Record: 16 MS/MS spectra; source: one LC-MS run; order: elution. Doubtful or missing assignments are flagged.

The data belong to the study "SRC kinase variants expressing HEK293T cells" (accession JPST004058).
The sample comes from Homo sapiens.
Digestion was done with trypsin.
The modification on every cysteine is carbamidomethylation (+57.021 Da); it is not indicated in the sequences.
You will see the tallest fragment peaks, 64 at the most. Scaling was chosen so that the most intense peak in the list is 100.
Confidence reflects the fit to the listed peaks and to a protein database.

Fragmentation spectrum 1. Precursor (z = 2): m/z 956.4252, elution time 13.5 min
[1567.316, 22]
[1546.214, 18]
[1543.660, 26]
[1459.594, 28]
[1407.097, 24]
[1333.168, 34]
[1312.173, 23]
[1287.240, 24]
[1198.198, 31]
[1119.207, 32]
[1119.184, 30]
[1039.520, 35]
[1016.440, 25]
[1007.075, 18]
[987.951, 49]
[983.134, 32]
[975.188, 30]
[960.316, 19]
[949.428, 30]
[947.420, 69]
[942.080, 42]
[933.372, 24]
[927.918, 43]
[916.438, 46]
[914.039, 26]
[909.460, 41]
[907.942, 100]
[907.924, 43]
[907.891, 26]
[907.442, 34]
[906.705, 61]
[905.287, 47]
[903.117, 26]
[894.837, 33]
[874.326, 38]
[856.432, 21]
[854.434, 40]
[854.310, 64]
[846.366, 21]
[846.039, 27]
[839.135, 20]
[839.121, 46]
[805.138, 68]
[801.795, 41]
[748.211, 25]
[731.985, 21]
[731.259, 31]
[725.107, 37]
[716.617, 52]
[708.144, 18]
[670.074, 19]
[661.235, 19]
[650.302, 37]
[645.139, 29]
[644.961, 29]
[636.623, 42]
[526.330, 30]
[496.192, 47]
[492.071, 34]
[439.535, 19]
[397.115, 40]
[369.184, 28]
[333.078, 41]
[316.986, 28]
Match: RPDHSGGS[Phospho]PSPPTSEPAR, probability 0.40; RPDHS[Phospho]GGSPSPPTSEPAR, probability 0.15; RPDHSGGSPS[Phospho]PPTSEPAR, probability 0.05
The fragments leave the site open.
Neutral mass: 1910.836 Da
Assignments (best match): 369.184 is b3, 650.302 is b6, 854.434 is y8, 874.326 is b8, 907.442 is precursor-H3PO4^2, 947.420 is precursor-H2O^2, 1543.660 is y15

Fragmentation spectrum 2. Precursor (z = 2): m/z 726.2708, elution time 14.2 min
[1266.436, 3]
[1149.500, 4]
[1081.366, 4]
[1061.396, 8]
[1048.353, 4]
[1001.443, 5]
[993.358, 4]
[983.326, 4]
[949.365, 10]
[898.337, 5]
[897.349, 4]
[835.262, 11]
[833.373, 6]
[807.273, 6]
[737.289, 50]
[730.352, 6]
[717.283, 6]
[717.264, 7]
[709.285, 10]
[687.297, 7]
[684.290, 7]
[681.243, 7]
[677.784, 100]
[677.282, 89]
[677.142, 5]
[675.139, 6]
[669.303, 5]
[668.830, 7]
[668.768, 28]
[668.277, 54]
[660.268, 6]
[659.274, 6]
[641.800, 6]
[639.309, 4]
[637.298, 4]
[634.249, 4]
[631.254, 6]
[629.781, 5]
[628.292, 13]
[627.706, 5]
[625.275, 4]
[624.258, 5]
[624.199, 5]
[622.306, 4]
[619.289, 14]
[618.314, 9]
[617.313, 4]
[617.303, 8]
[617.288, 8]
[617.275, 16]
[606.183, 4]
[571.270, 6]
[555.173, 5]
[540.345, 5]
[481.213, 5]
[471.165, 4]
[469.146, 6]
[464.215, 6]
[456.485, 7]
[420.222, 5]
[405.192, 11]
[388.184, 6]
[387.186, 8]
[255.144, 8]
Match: KGS[Phospho]DSS[Phospho]IPDEEK, probability 0.70; KGSDS[Phospho]S[Phospho]IPDEEK, probability 0.25
The fragments leave the site open.
Neutral mass: 1450.527 Da
Assignments (best match): 255.144 is b3-H3PO4, 387.186 is y3-H2O, 405.192 is y3, 471.165 is internal PDEE, 555.173 is b5, 617.275 is y5, 624.199 is b6-H3PO4, 677.282 is precursor-H3PO4^2, 677.784 is precursor-H3PO4^2 M+1, 717.264 is precursor-H2O^2, 730.352 is y6, 835.262 is b7, 897.349 is y7, 949.365 is b9-H3PO4, 1001.443 is y9-H3PO4

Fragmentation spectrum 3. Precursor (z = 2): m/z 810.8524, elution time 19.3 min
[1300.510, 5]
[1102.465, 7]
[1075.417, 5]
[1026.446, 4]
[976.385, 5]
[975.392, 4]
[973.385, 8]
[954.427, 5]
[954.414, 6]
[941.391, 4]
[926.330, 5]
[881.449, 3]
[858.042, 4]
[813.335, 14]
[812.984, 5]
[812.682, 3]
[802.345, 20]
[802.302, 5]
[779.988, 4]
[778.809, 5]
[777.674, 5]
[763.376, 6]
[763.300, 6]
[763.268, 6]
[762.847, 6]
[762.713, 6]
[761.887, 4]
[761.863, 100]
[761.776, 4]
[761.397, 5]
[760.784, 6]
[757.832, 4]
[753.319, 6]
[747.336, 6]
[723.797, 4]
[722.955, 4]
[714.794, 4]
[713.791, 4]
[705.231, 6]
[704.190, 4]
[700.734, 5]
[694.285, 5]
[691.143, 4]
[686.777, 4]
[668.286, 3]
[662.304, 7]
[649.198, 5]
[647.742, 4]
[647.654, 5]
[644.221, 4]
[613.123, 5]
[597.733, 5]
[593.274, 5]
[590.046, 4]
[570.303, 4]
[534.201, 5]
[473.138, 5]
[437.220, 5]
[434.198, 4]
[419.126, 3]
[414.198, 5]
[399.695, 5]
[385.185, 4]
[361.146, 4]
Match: ASSRVS[Phospho]GSFPEDSSK, probability 0.35; ASS[Phospho]RVSGSFPEDSSK, probability 0.20; AS[Phospho]SRVSGSFPEDSSK, probability 0.15; ASSRVSGS[Phospho]FPEDSSK, probability 0.15
The fragments leave the site open.
Neutral mass: 1619.690 Da
Assignments (best match): 385.185 is b4-NH3, 570.303 is b6-H3PO4, 662.304 is y6, 668.286 is b6, 694.285 is b13^2, 761.863 is precursor-H3PO4^2, 802.345 is precursor-NH3^2, 941.391 is b9-H2O, 1300.510 is b12

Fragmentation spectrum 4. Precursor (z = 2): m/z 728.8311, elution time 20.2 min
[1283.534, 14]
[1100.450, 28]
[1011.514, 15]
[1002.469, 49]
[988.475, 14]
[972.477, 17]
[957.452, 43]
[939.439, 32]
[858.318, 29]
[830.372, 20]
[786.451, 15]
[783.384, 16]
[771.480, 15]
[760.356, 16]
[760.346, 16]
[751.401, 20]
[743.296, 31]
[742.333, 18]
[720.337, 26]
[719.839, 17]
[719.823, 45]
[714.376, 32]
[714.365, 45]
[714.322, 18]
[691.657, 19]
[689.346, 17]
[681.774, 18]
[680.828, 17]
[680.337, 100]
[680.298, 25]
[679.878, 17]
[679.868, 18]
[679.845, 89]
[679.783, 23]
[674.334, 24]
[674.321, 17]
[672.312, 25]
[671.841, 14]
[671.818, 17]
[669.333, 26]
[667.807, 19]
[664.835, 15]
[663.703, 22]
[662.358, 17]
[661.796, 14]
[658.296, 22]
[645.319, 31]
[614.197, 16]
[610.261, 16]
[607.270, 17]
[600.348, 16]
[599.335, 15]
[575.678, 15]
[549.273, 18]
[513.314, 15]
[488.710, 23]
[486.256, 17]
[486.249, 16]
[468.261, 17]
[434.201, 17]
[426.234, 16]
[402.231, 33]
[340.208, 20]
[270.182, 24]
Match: DKIELDSSS[Phospho]PASK, probability 0.80; DKIELDSS[Phospho]SPASK, probability 0.15; DKIELDS[Phospho]SSPASK, probability 0.05
The fragments leave the site open.
Neutral mass: 1455.648 Da
Assignments (best match): 402.231 is y4, 486.256 is b4, 599.335 is b5, 607.270 is y11^2, 645.319 is y7-H3PO4, 679.845 is precursor-H3PO4^2, 714.365 is b6, 719.823 is precursor-H2O^2, 743.296 is y7, 760.346 is y8-H3PO4, 783.384 is b7-H2O, 858.318 is y8, 957.452 is b9-H3PO4, 1002.469 is y10-H3PO4, 1100.450 is y10

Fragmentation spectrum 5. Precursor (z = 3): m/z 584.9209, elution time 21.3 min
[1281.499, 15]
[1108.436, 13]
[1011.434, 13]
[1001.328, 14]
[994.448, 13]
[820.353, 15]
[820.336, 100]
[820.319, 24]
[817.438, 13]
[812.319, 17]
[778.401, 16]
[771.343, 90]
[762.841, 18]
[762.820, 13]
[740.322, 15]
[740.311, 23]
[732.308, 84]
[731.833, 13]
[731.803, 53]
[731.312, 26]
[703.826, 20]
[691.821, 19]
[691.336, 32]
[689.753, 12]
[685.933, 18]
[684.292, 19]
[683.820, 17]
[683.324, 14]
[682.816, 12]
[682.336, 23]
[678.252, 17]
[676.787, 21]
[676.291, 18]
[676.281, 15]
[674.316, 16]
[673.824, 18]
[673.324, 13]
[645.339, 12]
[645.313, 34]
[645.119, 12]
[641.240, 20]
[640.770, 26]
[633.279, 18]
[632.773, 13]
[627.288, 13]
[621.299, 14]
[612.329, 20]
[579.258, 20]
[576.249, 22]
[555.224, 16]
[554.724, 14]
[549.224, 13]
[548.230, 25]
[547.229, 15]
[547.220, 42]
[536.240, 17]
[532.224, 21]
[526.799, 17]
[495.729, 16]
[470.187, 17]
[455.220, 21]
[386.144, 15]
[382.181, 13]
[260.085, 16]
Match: LCQSRPY[Phospho]ETIT[Phospho]PK, probability 0.40; LCQSRPYET[Phospho]IT[Phospho]PK, probability 0.40; LCQSRPY[Phospho]ET[Phospho]ITPK, probability 0.10
The fragments leave the site open.
Neutral mass: 1751.741 Da
Assignments (best match): 547.229 is y12^3, 554.724 is y8^2, 555.224 is y8^2 M+1, 621.299 is y5-H2O, 632.773 is y9^2, 633.279 is y9^2 M+1, 645.313 is b5, 676.291 is y10^2, 676.787 is y10^2 M+1, 691.336 is y11-H3PO4^2, 731.312 is y11-H2O^2, 731.803 is y11-NH3^2, 732.308 is y11-NH3^2 M+1, 740.322 is y11^2, 771.343 is y12-H3PO4^2, 820.336 is y12^2, 1108.436 is y8

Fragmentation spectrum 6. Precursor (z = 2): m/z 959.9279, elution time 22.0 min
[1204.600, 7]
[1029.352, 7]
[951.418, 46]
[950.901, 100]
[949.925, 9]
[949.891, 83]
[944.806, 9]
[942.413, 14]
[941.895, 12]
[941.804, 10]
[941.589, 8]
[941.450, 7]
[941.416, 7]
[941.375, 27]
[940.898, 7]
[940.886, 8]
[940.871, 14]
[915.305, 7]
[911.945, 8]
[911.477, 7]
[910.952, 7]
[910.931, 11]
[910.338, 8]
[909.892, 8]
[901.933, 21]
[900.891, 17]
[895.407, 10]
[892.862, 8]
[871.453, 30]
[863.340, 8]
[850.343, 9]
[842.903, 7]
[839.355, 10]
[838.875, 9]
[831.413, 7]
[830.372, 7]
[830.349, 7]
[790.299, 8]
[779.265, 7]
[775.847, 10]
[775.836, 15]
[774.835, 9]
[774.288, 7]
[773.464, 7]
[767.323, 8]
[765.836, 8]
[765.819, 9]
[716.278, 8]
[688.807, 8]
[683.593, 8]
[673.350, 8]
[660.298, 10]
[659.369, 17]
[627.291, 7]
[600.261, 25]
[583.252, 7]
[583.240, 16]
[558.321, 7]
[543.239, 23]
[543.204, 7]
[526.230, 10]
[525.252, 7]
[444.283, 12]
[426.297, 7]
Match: ELQGDGPPSS[Phospho]PTNDPTVK, probability 0.65; ELQGDGPPS[Phospho]SPTNDPTVK, probability 0.15; ELQGDGPPSSPT[Phospho]NDPTVK, probability 0.05
The fragments leave the site open.
Neutral mass: 1917.841 Da
Assignments (best match): 444.283 is y4, 543.239 is b5, 583.240 is b6-NH3, 600.261 is b6, 660.298 is y12^2, 673.350 is y6, 688.807 is y13^2, 765.819 is y15-H2O^2, 774.835 is y15^2, 830.349 is y16-NH3^2, 838.875 is y16^2, 871.453 is y8, 895.407 is y17^2, 910.931 is precursor-H3PO4^2, 951.418 is precursor-NH3^2

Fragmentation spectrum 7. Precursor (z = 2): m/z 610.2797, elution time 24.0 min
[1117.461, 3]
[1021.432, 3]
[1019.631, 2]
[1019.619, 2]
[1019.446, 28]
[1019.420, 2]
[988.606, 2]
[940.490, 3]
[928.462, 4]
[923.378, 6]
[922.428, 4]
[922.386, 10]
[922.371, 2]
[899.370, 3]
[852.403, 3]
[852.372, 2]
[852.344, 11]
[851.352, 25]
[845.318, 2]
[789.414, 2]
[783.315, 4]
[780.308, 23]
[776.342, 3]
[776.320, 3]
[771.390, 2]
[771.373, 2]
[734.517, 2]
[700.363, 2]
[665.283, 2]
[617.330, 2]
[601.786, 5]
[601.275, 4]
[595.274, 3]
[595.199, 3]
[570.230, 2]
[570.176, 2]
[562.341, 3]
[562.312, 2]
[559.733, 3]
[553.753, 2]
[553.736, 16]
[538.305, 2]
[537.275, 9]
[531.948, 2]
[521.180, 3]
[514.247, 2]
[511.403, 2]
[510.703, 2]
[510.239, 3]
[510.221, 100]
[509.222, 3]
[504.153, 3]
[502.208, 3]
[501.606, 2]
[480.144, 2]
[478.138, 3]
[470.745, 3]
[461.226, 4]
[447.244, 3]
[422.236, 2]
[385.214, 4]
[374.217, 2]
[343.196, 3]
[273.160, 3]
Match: LSPAAY[Phospho]YAQR, probability 0.95
Mass error: +1.2 ppm | Neutral mass: 1218.545 Da
Assignments: 374.217 is y3, 422.236 is b5-H2O, 478.138 is internal AY[Phospho]Y, 510.221 is y8^2, 537.275 is y4, 553.736 is y9^2, 601.275 is precursor-H2O^2, 780.308 is y5, 851.352 is y6, 899.370 is b8-H2O, 922.386 is y7, 1019.446 is y8

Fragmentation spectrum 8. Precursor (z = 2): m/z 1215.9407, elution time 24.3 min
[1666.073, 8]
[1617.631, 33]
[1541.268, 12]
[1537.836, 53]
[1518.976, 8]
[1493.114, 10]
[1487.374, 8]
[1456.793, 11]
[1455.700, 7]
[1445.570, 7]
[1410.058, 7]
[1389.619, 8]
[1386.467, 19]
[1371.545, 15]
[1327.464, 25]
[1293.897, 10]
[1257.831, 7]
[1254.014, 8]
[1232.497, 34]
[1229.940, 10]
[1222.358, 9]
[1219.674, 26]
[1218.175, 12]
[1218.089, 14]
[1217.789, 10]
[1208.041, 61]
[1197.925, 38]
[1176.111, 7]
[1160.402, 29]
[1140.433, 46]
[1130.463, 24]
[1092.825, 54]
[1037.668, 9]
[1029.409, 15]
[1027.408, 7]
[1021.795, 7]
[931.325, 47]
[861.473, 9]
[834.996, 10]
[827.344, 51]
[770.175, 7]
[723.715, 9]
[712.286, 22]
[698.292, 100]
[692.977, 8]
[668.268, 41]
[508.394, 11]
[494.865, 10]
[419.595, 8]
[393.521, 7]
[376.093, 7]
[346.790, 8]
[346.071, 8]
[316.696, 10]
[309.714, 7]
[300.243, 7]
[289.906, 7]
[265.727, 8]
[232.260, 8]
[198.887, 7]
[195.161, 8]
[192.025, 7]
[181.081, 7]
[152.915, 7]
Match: ETWDTAEEDS[Phospho]GTDSEYDESGK, probability 0.50; ETWDT[Phospho]AEEDSGTDSEYDESGK, probability 0.15; ET[Phospho]WDTAEEDSGTDSEYDESGK, probability 0.15
The fragments leave the site open.
Neutral mass: 2429.867 Da
Assignments (best match): 698.292 is y6, 827.344 is y7, 1029.409 is y9, 1130.463 is y10, 1371.545 is y13-H3PO4

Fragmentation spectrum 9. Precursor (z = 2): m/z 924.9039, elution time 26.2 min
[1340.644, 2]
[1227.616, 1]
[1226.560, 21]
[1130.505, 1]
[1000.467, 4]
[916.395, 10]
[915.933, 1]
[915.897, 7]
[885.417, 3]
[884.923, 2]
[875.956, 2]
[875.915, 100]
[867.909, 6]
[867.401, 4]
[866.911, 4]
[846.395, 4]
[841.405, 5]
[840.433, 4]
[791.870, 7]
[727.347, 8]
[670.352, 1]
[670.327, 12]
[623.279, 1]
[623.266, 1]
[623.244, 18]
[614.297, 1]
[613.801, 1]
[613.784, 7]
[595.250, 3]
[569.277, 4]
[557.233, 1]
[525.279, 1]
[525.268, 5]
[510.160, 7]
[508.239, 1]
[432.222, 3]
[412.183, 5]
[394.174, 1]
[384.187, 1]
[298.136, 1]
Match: S[Phospho]VENLPECGITHEQR, probability 0.99
Mass error: +3.2 ppm | Neutral mass: 1847.793 Da
Assignments: 412.183 is b4-H3PO4, 432.222 is y3, 510.160 is b4, 525.268 is b5-H3PO4, 569.277 is y4, 595.250 is a5, 613.784 is y10^2, 623.244 is b5, 670.327 is y5, 727.347 is y12^2, 791.870 is y13^2, 840.433 is y7, 841.405 is y14^2, 875.915 is precursor-H3PO4^2, 915.897 is precursor-H2O^2, 916.395 is precursor-NH3^2, 1000.467 is y8, 1226.560 is y10

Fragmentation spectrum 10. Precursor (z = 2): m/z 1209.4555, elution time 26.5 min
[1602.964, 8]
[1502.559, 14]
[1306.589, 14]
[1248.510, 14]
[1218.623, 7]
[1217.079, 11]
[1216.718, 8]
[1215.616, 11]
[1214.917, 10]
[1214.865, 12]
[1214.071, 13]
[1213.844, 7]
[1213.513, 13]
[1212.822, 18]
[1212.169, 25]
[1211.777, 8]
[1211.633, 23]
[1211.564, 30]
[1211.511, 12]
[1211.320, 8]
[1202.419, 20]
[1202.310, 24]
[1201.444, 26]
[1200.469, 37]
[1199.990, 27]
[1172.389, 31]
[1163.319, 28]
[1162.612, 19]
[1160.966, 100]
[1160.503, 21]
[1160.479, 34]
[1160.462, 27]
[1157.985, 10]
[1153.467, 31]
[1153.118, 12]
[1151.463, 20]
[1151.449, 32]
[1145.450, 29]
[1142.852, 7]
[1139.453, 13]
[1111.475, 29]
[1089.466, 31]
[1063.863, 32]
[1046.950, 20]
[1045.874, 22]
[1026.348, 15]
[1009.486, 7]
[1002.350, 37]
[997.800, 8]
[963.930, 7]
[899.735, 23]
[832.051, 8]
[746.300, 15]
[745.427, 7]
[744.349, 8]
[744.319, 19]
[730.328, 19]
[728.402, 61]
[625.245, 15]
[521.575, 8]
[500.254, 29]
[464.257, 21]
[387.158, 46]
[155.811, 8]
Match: unassigned
Neutral mass: 2416.896 Da

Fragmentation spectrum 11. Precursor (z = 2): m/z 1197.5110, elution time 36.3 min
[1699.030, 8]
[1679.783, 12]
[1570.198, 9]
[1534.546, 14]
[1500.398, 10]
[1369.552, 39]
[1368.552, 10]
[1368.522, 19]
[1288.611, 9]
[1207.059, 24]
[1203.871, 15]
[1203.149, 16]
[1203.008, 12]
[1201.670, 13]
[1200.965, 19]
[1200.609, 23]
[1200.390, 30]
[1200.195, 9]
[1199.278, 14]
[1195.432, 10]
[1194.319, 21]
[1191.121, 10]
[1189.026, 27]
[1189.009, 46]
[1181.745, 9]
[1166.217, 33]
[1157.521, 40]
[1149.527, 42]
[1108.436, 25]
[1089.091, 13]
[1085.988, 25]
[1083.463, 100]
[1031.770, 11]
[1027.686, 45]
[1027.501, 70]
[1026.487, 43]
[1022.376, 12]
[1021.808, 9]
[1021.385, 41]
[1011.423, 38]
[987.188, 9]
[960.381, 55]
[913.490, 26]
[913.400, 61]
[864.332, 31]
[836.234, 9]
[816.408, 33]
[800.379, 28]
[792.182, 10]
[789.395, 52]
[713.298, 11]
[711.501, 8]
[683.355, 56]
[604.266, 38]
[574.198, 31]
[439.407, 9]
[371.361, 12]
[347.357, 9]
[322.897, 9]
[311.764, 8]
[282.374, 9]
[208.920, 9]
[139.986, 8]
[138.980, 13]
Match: IDFVAHDDIPYSSAGSDDVY[Phospho]K, probability 0.90
Mass error: -1.1 ppm | Neutral mass: 2393.007 Da
Assignments: 683.355 is b6, 913.400 is b8, 960.381 is y17^2, 1021.385 is y9, 1026.487 is b9, 1083.463 is y19^2, 1108.436 is y10, 1189.009 is precursor-NH3^2, 1368.522 is y12

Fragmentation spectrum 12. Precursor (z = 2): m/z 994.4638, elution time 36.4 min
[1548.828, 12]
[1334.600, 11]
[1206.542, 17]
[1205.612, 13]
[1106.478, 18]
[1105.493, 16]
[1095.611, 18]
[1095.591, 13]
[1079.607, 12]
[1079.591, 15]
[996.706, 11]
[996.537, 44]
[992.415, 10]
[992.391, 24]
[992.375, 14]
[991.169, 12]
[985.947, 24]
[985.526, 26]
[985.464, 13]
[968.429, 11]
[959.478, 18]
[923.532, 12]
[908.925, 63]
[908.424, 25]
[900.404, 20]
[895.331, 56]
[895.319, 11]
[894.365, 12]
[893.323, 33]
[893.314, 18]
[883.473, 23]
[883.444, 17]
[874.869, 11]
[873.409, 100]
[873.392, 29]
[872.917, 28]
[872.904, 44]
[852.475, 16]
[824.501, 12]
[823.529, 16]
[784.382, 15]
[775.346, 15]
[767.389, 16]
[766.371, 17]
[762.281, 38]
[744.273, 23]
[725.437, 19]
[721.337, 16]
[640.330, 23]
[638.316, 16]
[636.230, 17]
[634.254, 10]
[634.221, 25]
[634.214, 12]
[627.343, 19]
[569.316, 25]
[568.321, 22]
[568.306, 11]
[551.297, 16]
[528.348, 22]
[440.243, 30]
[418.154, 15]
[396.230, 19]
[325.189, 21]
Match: ATAPVQSEVLVMQSEY[Phospho]R, probability 0.99
Mass error: +0.4 ppm | Neutral mass: 1986.913 Da
Assignments: 325.189 is internal PVQ, 418.154 is y2, 440.243 is b5, 568.306 is b6, 634.221 is y4, 638.316 is b7-NH3, 640.330 is internal PVQSEV, 744.273 is y5-H2O, 762.281 is y5, 766.371 is b8-H2O, 784.382 is b8, 872.904 is y14^2, 883.444 is b9, 893.323 is y6, 908.424 is y15^2, 985.464 is precursor-H2O^2, 985.947 is precursor-NH3^2, 992.391 is y7, 996.537 is b10, 1095.611 is b11, 1105.493 is y8

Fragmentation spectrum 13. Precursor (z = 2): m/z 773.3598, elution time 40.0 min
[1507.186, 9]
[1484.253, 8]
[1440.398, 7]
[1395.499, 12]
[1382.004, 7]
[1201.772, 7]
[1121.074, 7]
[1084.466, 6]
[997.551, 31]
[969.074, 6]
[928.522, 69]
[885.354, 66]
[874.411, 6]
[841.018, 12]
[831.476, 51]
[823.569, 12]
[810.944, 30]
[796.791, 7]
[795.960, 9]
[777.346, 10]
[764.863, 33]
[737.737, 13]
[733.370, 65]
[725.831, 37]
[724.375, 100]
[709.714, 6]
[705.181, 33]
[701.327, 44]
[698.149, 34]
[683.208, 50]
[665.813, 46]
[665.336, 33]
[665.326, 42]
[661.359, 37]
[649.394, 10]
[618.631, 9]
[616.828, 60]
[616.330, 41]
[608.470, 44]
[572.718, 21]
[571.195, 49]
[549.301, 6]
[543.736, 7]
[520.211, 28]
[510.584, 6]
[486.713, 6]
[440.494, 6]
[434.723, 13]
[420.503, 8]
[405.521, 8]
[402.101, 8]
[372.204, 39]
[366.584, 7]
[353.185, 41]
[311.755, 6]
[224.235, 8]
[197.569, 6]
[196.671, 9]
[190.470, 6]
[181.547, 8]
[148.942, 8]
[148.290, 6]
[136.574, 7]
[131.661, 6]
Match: SEPHS[Phospho]PGIPEIFR, probability 0.90
Mass error: +1.7 ppm | Neutral mass: 1544.705 Da
Assignments: 520.211 is b5-H3PO4, 616.330 is y11-H3PO4^2, 616.828 is y11-H3PO4^2 M+1, 661.359 is y5, 665.326 is y11^2, 724.375 is precursor-H3PO4^2, 831.476 is y7, 885.354 is b8, 928.522 is y8, 997.551 is y9-H3PO4

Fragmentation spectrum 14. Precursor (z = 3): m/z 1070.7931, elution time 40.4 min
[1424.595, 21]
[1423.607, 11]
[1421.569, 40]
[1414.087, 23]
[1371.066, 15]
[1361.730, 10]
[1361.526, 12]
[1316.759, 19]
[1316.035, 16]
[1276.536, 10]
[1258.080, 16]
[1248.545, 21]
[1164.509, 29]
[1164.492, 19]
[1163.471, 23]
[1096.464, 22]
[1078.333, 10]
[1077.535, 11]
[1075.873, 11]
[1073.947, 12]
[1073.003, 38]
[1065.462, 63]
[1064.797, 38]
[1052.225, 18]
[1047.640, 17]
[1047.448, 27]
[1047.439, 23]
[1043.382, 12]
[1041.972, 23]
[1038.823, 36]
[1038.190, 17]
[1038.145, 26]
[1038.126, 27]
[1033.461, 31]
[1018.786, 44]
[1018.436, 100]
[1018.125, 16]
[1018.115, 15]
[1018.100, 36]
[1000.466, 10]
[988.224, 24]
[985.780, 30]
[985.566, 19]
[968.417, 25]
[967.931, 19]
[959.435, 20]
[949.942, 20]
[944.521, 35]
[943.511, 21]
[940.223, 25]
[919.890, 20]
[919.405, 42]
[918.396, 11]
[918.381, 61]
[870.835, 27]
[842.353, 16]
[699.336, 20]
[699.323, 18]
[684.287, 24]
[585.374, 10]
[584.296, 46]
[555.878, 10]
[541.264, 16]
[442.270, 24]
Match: ASPITNDGEDEFVPSDGLDKDEY[Phospho]TFSPGK, probability 0.70; ASPITNDGEDEFVPSDGLDKDEYTFS[Phospho]PGK, probability 0.15
The fragments leave the site open.
Neutral mass: 3209.357 Da
Assignments (best match): 584.296 is b6, 699.336 is b7, 918.396 is y16^2, 967.931 is y17^2, 1038.126 is precursor-H3PO4^3, 1064.797 is precursor-H2O^3, 1163.471 is y20^2, 1248.545 is a12, 1276.536 is b12, 1371.066 is y24^2, 1421.569 is y25^2

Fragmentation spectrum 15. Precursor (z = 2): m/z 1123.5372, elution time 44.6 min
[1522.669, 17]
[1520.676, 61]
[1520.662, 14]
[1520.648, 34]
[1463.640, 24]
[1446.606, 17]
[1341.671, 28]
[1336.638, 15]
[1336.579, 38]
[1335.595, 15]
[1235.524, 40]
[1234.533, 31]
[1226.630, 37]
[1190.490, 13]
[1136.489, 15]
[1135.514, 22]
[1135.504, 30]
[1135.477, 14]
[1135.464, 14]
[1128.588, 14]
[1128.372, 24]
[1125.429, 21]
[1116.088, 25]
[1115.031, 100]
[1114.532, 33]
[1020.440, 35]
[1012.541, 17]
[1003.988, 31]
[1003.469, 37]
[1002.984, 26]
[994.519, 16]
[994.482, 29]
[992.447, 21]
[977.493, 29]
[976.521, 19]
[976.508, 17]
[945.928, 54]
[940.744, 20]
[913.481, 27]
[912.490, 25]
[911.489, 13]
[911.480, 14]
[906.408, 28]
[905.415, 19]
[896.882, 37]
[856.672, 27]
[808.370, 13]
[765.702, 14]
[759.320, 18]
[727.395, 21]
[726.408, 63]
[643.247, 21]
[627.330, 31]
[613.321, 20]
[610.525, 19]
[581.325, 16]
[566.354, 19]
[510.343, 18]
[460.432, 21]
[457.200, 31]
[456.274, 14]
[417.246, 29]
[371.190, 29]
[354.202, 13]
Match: EILVGDVGQTVDDPY[Phospho]ATFVK, probability 0.98
Mass error: +1.9 ppm | Neutral mass: 2245.060 Da
Assignments: 371.190 is internal VGDV, 627.330 is b6, 726.408 is b7, 808.370 is y6, 905.415 is y7, 911.480 is b9, 945.928 is y17^2, 994.519 is b10-H2O, 1012.541 is b10, 1020.440 is y8, 1114.532 is precursor-H2O^2, 1115.031 is precursor-NH3^2, 1135.477 is y9, 1136.489 is y9 M+1, 1226.630 is b12, 1234.533 is y10, 1335.595 is y11, 1341.671 is b13, 1446.606 is y12-NH3, 1463.640 is y12, 1520.662 is y13

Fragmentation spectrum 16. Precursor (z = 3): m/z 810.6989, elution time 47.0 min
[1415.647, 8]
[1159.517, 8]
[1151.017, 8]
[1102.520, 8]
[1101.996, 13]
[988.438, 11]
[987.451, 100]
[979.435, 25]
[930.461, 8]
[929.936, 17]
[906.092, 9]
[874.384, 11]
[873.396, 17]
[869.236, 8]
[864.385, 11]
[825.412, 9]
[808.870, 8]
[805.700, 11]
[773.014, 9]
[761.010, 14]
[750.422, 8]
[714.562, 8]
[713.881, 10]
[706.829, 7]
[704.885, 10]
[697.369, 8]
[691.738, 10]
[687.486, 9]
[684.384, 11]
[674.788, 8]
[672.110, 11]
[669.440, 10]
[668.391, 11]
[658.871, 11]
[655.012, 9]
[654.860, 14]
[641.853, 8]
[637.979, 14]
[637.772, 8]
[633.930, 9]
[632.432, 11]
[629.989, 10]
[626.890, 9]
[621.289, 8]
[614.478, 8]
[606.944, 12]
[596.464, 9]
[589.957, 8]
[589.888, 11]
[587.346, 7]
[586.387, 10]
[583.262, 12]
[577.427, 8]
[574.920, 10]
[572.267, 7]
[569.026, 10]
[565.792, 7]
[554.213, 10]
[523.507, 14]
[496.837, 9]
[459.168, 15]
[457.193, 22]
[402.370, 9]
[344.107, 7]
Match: [Acetyl]-ADDIDIEAMLEAPY[Phospho]KKDENK, probability 0.90
Mass error: +1.6 ppm | Neutral mass: 2429.075 Da
Assignments: 344.107 is b3, 457.193 is b4, 459.168 is internal DDID, 554.213 is b5-H2O, 773.014 is y19^3, 808.870 is y13^2, 864.385 is y14-H2O^2, 873.396 is y14^2, 929.936 is y15^2, 987.451 is y16^2